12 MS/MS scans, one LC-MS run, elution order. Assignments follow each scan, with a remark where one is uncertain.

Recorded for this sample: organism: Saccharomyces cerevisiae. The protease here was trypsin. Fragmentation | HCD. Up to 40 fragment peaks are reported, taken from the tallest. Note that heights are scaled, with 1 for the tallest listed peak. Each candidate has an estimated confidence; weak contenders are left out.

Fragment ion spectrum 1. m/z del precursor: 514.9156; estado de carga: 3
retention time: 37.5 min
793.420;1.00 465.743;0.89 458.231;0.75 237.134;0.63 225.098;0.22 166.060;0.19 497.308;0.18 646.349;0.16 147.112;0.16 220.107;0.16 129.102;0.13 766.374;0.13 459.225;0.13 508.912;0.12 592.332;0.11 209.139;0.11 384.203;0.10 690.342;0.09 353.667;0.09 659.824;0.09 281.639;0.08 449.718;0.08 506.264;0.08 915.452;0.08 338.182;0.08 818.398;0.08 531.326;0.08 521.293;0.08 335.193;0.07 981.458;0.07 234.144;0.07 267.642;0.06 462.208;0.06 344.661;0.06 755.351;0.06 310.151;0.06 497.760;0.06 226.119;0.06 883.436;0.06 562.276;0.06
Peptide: SHISHGSAC[+71.0371]ASVTSK
Confidence: fairly confident, 90%
Labelled peaks:
129.102	y1-H2O
147.112	y1
225.098	b2
234.144	y2
281.639	b5 2+
310.151	b6 2+
335.193	y3
338.182	b3
344.661	b7-H2O 2+
353.667	b7 2+
508.912	precursor-H2O 3+
521.293	y5
562.276	b5
592.332	y6
659.824	y13 2+
766.374	y7
981.458	y10

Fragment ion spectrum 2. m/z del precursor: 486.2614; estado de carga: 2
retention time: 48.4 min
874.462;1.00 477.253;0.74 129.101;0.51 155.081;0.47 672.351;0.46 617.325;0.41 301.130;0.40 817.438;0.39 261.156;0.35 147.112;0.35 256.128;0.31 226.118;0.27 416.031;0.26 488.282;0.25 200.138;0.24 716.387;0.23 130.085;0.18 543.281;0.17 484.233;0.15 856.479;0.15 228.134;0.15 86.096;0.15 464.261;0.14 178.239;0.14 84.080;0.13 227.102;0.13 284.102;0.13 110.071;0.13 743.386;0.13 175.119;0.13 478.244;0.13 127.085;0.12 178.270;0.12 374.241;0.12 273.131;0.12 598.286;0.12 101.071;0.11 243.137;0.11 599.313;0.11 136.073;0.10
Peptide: PGTVENLNK
Confidence: confident, 99%
Precursor error: -0.1 ppm | Order taken from the database: none
Labelled peaks:
84.080	imm K-NH3
86.096	imm L/I
127.085	a2
129.101	y1-H2O
130.085	y1-NH3
147.112	y1
155.081	b2
228.134	a3
256.128	b3
261.156	y2
374.241	y3
477.253	precursor-H2O 2+
484.233	b5
488.282	y4
598.286	b6
599.313	y5-H2O
617.325	y5
716.387	y6
817.438	y7
874.462	y8

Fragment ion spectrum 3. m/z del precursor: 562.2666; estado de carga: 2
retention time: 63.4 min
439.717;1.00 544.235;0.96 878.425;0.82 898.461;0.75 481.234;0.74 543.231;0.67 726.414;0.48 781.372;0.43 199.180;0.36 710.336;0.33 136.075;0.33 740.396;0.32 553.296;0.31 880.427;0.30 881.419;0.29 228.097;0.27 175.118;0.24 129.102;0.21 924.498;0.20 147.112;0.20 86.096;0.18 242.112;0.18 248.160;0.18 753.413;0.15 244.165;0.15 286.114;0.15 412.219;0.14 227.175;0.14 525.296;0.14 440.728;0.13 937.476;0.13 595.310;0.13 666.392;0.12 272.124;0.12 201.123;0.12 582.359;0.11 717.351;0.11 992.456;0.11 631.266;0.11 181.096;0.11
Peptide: GSTPADAFETK
Confidence: confident, 99%
Precursor error: -0.6 ppm | Order taken from the database: G1-T3, A7-E9
Labelled peaks:
129.102	y1-H2O
147.112	y1
228.097	b3-H2O
248.160	y2
439.717	y8 2+
481.234	y9-H2O 2+
595.310	y5
710.336	y6
781.372	y7
878.425	y8

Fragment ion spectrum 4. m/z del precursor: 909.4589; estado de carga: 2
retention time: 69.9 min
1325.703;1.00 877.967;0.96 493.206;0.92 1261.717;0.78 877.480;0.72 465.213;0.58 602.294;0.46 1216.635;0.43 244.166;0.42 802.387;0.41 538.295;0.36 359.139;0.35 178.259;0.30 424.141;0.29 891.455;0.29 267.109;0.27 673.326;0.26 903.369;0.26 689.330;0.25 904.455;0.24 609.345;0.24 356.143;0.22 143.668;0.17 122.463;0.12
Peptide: PEEHPVLLTEAPM[+15.9949]NPK
Confidence: fairly confident, 90%
Precursor error: +0.2 ppm | Order taken from the database: P1-E3, P5-V6, L7-T9, P12-N14, P15-K16
Labelled peaks:
244.166	y2
267.109	int. EH
356.143	b3
359.139	int. PM[+15.9949]N
493.206	b4
538.295	y5-CH4SO
602.294	y5
673.326	y6
689.330	b6
802.387	y7
1216.635	b11
1261.717	y12-CH4SO
1325.703	y12

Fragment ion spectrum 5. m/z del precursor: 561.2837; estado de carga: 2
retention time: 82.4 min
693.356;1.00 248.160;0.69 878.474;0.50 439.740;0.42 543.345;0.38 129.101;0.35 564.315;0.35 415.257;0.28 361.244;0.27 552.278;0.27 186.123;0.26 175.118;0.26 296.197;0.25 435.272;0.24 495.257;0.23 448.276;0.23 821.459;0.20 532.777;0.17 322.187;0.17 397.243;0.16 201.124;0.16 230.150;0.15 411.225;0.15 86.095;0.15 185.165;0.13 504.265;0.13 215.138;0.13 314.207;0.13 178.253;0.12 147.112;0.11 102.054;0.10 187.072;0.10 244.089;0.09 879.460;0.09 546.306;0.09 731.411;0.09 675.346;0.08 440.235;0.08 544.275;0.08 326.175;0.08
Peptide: GGEGKEELFR
Confidence: confident, 99%
Precursor error: +1.4 ppm | Order taken from the database: none
Labelled peaks:
86.095	imm L/I
102.054	imm E
175.118	y1
186.123	int. GK
187.072	int. GE
244.089	b3
322.187	y2
411.225	y6 2+
435.272	y3
439.740	y7 2+
495.257	y8-H2O 2+
504.265	y8 2+
532.777	y9 2+
546.306	y4-H2O
552.278	precursor-H2O 2+
564.315	y4
675.346	y5-H2O
693.356	y5
821.459	y6
878.474	y7

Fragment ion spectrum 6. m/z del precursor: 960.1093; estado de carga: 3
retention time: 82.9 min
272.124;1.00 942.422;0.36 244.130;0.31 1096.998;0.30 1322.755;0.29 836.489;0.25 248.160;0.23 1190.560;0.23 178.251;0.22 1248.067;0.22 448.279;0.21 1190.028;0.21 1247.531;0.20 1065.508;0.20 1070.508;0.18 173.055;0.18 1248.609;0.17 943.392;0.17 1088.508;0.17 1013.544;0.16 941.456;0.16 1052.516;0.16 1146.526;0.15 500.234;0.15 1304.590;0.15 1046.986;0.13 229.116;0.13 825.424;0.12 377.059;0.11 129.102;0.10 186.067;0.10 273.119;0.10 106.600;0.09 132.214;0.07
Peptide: DGVLDSVTDQDSKDSTYSM[+15.9949]SST[-18.0106]LSLTK
Confidence: doubtful, 10%
Close rivals: DGVLDSVTDQDSKDSTYS[-18.0106]M[+15.9949]SSTLSLTK [doubtful, 5%]; DGVLDSVTDQDSKDSTYSM[+15.9949]S[-18.0106]STLSLTK [doubtful, 5%]; DGVLDSVTDQDSKDSTYSM[+15.9949]SS[-18.0106]TLSLTK [doubtful, 5%]; other [leaning, 75%]
The doubt is over which residue is modified.
Labelled peaks for the leading candidate:
129.102	y1-H2O
173.055	b2
229.116	int. LD
244.130	a3
248.160	y2
272.124	b3
448.279	y4
500.234	b5
1052.516	y10
1096.998	y20 2+
1146.526	y21 2+
1190.028	y22 2+

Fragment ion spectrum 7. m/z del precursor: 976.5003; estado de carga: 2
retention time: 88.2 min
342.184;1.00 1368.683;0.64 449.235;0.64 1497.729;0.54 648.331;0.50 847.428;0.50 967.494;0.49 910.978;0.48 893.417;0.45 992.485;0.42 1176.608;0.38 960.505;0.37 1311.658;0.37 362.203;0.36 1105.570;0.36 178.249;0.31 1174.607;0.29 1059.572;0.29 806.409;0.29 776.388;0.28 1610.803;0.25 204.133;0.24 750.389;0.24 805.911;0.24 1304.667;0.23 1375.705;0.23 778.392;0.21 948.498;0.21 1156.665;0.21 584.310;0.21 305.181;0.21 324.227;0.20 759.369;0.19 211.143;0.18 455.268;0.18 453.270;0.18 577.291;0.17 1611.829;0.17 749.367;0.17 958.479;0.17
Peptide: MPIIEGHDVLAQAQSGTGK
Confidence: confident, 99%
Precursor error: +1.4 ppm | Order taken from the database: P2-I3, G18-K19
Labelled peaks:
204.133	y2
211.143	int. PI
305.181	y3
324.227	int. PII
342.184	b3
362.203	y4
449.235	y5
453.270	int. PIIE
455.268	b4
577.291	y6
584.310	b5
648.331	y7
749.367	y15 2+
759.369	y8-NH3
776.388	y8
778.392	b7
805.911	y16 2+
806.409	y16 2+ isotope
847.428	y9
893.417	b8
910.978	y18 2+
960.505	y10
967.494	precursor-H2O 2+
992.485	b9
1059.572	y11
1105.570	b10
1174.607	y12
1176.608	b11
1304.667	b12
1311.658	y13
1368.683	y14
1375.705	b13
1497.729	y15
1610.803	y16

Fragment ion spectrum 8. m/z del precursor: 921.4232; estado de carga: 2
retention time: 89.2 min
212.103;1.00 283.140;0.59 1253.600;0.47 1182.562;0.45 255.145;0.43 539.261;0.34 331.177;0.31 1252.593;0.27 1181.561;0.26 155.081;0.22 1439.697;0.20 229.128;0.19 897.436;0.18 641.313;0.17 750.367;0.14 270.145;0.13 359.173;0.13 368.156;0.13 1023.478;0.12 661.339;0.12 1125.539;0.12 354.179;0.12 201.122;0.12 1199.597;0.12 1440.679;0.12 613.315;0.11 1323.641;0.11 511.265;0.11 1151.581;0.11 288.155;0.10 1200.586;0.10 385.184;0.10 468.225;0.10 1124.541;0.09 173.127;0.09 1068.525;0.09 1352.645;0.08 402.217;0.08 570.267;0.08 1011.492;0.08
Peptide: DSNTTATKEEFDDQLK
Confidence: tentative, 60%
Close rivals: other [tentative, 40%]
Labelled peaks:
1023.478	y8
1252.593	y10
1323.641	y11

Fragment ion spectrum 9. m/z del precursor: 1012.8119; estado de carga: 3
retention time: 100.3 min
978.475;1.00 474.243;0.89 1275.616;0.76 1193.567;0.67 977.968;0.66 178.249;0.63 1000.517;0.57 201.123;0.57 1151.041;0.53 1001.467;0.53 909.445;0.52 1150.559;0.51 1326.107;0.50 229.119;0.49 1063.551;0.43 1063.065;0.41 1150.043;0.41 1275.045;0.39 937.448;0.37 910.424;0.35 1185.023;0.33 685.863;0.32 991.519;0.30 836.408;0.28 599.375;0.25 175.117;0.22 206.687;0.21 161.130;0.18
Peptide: DLGTTYSC[+71.0371]VAHFANDRVDIIANDQGNR
Confidence: fairly confident, 90%
Labelled peaks:
175.117	y1
201.123	a2
229.119	b2
474.243	y4
685.863	y12 2+
909.445	y16 2+
977.968	y17 2+
978.475	y17 2+ isotope
1000.517	y9
1150.043	y20 2+
1193.567	y21 2+

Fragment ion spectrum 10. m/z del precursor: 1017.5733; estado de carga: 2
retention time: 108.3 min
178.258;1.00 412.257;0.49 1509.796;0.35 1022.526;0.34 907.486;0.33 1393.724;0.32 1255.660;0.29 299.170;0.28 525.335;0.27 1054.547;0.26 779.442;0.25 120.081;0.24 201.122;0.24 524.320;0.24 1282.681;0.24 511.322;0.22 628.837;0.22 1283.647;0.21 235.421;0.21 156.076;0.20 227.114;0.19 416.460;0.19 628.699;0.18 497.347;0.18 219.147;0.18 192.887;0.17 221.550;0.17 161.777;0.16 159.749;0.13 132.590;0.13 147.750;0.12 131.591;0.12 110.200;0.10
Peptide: IGLQIVQFINEPSAALLAH
Confidence: fairly confident, 90%
Precursor error: +0.5 ppm | Order taken from the database: I1-Q4, V6-Q7, F8-I9, N10-E11, P12-A14, A15-L17
Labelled peaks:
120.081	imm F
156.076	y1
227.114	y2
299.170	int. GLQ
412.257	b4
497.347	a5
524.320	y5
525.335	b5
779.442	y8
1022.526	y10
1282.681	y12
1393.724	y13-NH3
1509.796	y14

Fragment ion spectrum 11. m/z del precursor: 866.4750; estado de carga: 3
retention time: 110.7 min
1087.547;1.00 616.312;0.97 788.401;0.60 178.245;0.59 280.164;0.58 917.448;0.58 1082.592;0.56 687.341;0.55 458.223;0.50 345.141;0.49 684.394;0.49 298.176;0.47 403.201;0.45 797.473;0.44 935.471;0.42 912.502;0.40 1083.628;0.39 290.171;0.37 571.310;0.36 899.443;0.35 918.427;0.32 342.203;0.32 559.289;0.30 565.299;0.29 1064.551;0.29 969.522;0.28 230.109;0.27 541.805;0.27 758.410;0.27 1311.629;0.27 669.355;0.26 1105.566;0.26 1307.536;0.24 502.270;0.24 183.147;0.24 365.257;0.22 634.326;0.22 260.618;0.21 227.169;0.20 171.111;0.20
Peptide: TQDLLLLDVAPLSLGIETAGGIMTK[+27.9949]
Confidence: doubtful, 35%
Close rivals: other [leaning, 65%]
Labelled peaks:
230.109	b2
280.164	int. PLS-H2O
298.176	int. PLS
342.203	int. DLL
345.141	b3
403.201	int. GIMT
458.223	b4
502.270	y4-H2O
559.289	y5-H2O
571.310	b5
616.312	y6-H2O
634.326	y6
684.394	b6
687.341	y7-H2O
758.410	y15 2+
788.401	y8-H2O
797.473	b7
912.502	b8
917.448	y9-H2O
918.427	y9-NH3
1082.592	b10
1087.547	y11-H2O
1105.566	y11

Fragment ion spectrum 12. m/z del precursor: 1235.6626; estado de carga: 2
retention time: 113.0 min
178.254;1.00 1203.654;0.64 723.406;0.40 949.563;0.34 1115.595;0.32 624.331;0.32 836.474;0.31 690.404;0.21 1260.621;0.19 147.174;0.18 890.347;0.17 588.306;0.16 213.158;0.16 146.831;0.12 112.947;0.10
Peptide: PPTTQVVLLSATM[+15.9949]PNDVLEVTTK
Confidence: fairly confident, 90%
Precursor error: +2.8 ppm | Order taken from the database: P1-V6, S10-M13, P14-V17, L18-K23
Labelled peaks:
213.158	int. VL
624.331	b6
690.404	y6
723.406	b7
836.474	b8
949.563	b9
1115.595	y10
1203.654	precursor-CH4SO 2+